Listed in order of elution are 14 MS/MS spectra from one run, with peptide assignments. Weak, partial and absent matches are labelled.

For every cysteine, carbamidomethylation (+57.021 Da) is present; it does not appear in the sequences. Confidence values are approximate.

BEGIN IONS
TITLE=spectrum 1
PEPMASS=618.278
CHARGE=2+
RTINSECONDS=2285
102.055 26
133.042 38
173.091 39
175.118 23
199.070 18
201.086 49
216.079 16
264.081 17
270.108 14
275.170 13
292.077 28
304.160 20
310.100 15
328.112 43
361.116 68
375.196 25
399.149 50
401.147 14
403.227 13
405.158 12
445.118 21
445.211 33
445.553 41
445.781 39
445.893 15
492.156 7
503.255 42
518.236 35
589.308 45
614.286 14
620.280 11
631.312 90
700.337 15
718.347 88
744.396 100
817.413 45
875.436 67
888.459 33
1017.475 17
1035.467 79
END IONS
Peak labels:
ion	m/z
y1	175.118
y2	304.160
y3	375.196
y4	503.255
y5	631.312
y6	744.396
y7	875.436
y8	1035.467
y8^2	518.236
b2	201.086
b3	361.116
b4	492.156
y5-NH3	614.286
a2	173.091
internal CM-CO	264.081
internal CM	292.077
internal CML	405.158
E immonium	102.055
C(cam) immonium	133.042
Best hit: AECMLQQAER, probability 0.99
Modifications: only the fixed ones | Cleavages seen: 8 of 9
Likely also present: ESEAVEWQQK, 2+, precursor 617.29. Ions: y2 275.170, y3 403.227, y4 589.308, y5 718.347, y6 817.413, y7 888.459

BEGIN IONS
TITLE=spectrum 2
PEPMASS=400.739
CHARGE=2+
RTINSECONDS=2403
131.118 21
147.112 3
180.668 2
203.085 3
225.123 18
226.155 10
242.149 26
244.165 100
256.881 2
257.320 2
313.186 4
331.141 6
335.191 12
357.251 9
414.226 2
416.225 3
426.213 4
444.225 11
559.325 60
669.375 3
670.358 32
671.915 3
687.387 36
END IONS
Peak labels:
ion	m/z
y1	147.112
y2	244.165
y3	357.251
y5	559.325
y6	687.387
b2	242.149
b3	313.186
b4	444.225
y2-H2O	226.155
y6-NH3	670.358
b2-NH3	225.123
b4-H2O	426.213
internal AM	203.085
internal QAM	331.141
Best hit: IQAMIPK, probability 0.99
Modifications: none | Cleavages seen: 6 of 6

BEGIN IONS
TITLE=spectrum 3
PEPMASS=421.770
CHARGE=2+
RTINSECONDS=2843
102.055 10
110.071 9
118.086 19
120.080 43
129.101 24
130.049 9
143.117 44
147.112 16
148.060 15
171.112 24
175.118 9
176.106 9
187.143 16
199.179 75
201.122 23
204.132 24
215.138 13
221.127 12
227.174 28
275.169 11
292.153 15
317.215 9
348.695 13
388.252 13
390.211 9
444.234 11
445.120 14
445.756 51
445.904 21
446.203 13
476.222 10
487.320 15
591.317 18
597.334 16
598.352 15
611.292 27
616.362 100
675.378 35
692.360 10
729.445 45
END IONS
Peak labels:
ion	m/z
y1	147.112
y2	275.169
y3	388.252
y4	487.320
y5	616.362
y6	729.445
b2	227.174
y1-H2O	129.101
y5-H2O	598.352
a2	199.179
E immonium	102.055
Best hit: ILEVLQK, probability 0.30; else IIEVLQK, probability 0.30; else ILEVIQK, probability 0.30

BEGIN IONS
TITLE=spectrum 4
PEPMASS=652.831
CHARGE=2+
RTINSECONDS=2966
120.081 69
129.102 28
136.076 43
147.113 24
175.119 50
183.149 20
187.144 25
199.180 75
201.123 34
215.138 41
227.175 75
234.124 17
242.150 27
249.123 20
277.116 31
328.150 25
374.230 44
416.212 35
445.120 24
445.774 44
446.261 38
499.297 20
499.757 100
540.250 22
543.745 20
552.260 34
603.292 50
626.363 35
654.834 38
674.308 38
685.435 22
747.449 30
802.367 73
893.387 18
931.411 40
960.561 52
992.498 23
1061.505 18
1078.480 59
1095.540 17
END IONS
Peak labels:
ion	m/z
y1	147.113
y4	416.212
y7	674.308
y9	802.367
y10	931.411
y11	1078.480
b2	227.175
y1-H2O	129.102
a2	199.180
F immonium	120.081
Best hit: LLFEGAGSNPGDK, probability 0.95
Modifications: none | Cleavages seen: 6 of 12

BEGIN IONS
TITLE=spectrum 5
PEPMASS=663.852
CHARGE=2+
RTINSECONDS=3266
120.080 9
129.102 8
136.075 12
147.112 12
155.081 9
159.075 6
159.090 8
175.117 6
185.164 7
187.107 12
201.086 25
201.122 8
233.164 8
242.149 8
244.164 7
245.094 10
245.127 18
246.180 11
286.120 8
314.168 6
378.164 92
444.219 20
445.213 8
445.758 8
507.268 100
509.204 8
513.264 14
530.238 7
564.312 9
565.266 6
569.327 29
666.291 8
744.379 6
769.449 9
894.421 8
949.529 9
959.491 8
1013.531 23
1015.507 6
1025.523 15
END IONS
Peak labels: none made
Best hit: no reliable match

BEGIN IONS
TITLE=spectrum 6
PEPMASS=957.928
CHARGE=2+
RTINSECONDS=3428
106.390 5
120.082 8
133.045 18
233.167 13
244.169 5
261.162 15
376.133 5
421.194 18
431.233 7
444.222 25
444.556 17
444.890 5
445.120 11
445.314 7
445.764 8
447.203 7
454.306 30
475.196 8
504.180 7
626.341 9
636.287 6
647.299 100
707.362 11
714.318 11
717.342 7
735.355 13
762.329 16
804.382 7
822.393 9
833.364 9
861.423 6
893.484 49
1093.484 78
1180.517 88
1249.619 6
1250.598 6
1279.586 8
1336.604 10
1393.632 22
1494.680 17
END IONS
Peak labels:
ion	m/z
y5	647.299
y6	762.329
y7	833.364
y9	1093.484
y10	1180.517
y11	1279.586
y12	1336.604
y13	1393.632
y14	1494.680
b2	261.162
b3	421.194
b6	636.287
b7	735.355
b8	822.393
b7-H2O	717.342
b8-H2O	804.382
a2	233.167
a7	707.362
internal NTC	376.133
F immonium	120.082
C(cam) immonium	133.045
Best hit: FLCTGGVSPYADPNTCR, probability 0.99
Modifications: only the fixed ones | Cleavages seen: 10 of 16

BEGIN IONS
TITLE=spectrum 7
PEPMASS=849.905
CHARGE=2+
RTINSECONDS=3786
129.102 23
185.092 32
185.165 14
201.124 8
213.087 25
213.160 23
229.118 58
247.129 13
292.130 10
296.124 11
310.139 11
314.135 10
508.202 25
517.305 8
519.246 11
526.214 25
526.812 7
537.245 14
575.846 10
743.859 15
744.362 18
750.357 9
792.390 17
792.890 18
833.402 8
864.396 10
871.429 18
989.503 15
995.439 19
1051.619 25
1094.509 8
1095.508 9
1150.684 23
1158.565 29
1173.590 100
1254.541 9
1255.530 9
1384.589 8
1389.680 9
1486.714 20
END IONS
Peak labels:
ion	m/z
y8	989.503
y10	1173.590
y13	1486.714
y13^2	743.859
y14^2	792.390
b2	213.087
b3	310.139
b5	526.214
b3-H2O	292.130
b5-H2O	508.202
a2	185.092
internal PSE-H2O	296.124
internal PSE	314.135
y13^2 iso1	744.362
y14^2 iso1	792.890
Best hit: DPPSEPSPLEAEFQR, probability 0.90
Modifications: none | Cleavages seen: 5 of 14

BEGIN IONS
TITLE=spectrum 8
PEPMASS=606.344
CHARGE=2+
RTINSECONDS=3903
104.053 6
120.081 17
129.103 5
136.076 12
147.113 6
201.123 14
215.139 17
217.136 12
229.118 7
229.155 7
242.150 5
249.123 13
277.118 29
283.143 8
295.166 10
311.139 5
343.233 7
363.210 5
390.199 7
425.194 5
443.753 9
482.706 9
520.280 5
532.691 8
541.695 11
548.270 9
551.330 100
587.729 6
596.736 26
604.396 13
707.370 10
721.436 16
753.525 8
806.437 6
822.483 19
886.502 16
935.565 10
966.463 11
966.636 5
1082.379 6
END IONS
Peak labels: none made
Best hit: not identified

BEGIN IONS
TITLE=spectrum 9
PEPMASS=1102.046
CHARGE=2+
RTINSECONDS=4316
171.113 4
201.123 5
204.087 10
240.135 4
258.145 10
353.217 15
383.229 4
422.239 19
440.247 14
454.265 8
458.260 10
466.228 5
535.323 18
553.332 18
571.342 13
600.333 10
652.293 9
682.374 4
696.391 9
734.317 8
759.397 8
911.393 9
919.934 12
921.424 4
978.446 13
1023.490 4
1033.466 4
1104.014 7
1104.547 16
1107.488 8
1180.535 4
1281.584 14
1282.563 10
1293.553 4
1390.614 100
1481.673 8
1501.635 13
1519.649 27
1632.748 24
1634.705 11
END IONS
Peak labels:
ion	m/z
y4	466.228
y6	652.293
y9	921.424
y10	978.446
y11	1107.488
y13	1293.553
y14	1390.614
y15	1519.649
y16	1632.748
b2	171.113
b3	258.145
b5	458.260
b6	571.342
y15-H2O	1501.635
b3-H2O	240.135
b4-H2O	353.217
b5-H2O	440.247
b6-H2O	553.332
internal SI	201.123
Best hit: AVSISIIEPGEEGPTAGEGFDK, probability 0.99
Modifications: none | Cleavages seen: 12 of 21

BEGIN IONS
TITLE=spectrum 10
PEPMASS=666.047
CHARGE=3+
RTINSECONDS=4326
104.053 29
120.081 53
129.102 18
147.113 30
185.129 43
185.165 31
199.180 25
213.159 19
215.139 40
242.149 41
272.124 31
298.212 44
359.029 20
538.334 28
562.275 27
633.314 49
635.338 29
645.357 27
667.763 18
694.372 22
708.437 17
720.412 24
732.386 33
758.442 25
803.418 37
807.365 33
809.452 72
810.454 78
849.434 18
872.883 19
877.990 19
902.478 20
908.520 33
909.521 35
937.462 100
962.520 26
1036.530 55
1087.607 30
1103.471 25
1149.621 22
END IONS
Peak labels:
ion	m/z
y4	562.275
y5	633.314
y6	732.386
y7	803.418
y8	902.478
y14^2	720.412
y17^2	877.990
b2	242.149
internal PKGALA	538.334
M immonium	104.053
Best hit: IQAMIPKGALAVAVAQVCR, probability 0.90
Modifications: only the fixed ones | Cleavages seen: 7 of 18

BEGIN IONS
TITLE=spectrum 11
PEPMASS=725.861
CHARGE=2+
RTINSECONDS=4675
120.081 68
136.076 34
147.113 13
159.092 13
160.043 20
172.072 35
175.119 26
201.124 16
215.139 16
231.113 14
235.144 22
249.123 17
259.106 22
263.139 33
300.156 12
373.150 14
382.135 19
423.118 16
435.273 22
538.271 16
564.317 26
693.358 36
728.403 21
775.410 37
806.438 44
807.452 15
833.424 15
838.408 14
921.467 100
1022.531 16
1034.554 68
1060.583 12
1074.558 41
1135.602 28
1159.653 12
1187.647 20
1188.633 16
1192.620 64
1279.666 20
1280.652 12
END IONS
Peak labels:
ion	m/z
y1	175.119
y3	435.273
y4	564.317
y5	693.358
y6	806.438
y7	921.467
y8	1034.554
y9	1135.602
y10	1192.620
y11	1279.666
b2	172.072
b3	259.106
a3	231.113
internal TL	215.139
F immonium	120.081
Best hit: NGSGTLDLEEFLR, probability 0.99
Modifications: none | Cleavages seen: 10 of 12

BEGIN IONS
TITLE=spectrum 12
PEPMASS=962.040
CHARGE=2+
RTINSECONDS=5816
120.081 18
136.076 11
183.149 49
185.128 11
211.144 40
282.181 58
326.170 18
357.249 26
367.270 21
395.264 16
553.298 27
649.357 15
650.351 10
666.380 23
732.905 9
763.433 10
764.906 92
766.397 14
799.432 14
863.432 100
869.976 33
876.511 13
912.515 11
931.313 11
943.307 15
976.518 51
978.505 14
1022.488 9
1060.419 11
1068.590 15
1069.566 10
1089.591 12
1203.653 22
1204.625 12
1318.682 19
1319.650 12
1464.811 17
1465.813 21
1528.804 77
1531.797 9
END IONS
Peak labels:
ion	m/z
y3	357.249
y7	863.432
y8	976.518
y9	1089.591
y10	1203.653
y11	1318.682
y13	1528.804
y13^2	764.906
y15^2	869.976
b2	185.128
b3	282.181
b4	395.264
y7-CH4SO	799.432
y8-CH4SO	912.515
y13-CH4SO	1464.811
y13-CH4SO^2	732.905
a4	367.270
internal PL-CO	183.149
internal PL	211.144
internal PLD	326.170
internal PLDNI	553.298
internal PLPLDN	650.351
internal PLDNIL	666.380
F immonium	120.081
y13-CH4SO iso1	1465.813
Best hit: LAPLPLDNILPFM[Oxidation]DPLK, probability 0.99
Modifications: oxidation on M13 | Cleavages seen: 9 of 16

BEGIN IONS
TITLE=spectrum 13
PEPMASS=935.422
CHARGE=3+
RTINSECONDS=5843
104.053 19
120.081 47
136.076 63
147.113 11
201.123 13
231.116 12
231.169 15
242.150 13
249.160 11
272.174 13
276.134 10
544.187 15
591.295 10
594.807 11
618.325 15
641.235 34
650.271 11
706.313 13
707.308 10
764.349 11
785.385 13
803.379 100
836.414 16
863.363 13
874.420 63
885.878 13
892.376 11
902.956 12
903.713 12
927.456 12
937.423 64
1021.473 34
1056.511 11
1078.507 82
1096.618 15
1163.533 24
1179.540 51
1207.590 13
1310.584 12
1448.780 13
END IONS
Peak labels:
ion	m/z
y1	147.113
y5	591.295
y6	706.313
y7	803.379
y8	874.420
y9	1021.473
y10	1078.507
y11	1179.540
y12	1310.584
internal SI	201.123
internal GFA	276.134
internal PDTDD	544.187
M immonium	104.053
F immonium	120.081
Best hit: GDQDATM[Oxidation]SILDISMMTGFAPDTDDLK, probability 0.50; else GDQDATMSILDISM[Oxidation]MTGFAPDTDDLK, probability 0.35

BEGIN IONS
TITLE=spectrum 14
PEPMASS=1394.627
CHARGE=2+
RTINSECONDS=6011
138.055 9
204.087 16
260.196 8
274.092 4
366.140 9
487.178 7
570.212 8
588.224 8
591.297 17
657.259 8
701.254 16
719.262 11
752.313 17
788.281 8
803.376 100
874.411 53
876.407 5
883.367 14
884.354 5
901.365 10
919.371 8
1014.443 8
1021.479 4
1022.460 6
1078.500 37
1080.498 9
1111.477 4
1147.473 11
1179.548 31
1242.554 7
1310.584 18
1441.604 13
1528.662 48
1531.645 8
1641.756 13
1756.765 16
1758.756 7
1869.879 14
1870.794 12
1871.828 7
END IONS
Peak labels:
ion	m/z
y2	260.196
y5	591.297
y7	803.376
y8	874.411
y9	1021.479
y10	1078.500
y11	1179.548
y12	1310.584
y14	1528.662
y15	1641.756
y16	1756.765
b5	487.178
b6	588.224
b7	719.262
b9	919.371
b6-H2O	570.212
b7-H2O	701.254
b8-H2O	788.281
b9-H2O	901.365
b10-H2O	1014.443
b12-H2O	1242.554
Best hit: GDQDATMSILDISMMTGFAPDTDDLK, probability 0.99
Modifications: none | Cleavages seen: 15 of 25

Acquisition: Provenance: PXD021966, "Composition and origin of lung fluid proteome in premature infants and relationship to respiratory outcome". In terms of species, the sample is from Homo sapiens. Sample details: material: tracheal aspirate; clinical group: intubated premature infant with lung injury. Protein cleavage by trypsin. Run on Q Exactive, fragmented with HCD.